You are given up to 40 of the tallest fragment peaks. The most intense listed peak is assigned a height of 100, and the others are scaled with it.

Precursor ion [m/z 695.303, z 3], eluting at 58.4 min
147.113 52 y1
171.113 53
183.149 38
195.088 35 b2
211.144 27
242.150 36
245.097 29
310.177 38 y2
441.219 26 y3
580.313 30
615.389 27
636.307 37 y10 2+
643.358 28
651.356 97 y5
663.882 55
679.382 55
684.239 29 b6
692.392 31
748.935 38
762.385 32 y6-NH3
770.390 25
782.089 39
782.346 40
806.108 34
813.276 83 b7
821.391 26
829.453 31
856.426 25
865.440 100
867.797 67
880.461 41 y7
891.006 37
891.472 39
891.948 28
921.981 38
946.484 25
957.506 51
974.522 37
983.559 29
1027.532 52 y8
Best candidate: GHNEMDEPM[Oxidation]FTQPLMYK [0.99]
Modifications: oxidation on M9; Measured neutral mass: 2082.887 Da

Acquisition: Sample source (organism): Mus musculus. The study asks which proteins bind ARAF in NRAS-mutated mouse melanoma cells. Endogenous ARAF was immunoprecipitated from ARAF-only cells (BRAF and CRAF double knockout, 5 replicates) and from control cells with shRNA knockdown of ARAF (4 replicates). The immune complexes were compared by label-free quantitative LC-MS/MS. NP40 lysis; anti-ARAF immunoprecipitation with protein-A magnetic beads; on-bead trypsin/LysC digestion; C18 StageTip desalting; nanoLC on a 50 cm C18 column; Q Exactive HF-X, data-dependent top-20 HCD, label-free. Proteins were digested with trypsin. Fragment spectra were generated by HCD and measured on Q Exactive HF-X.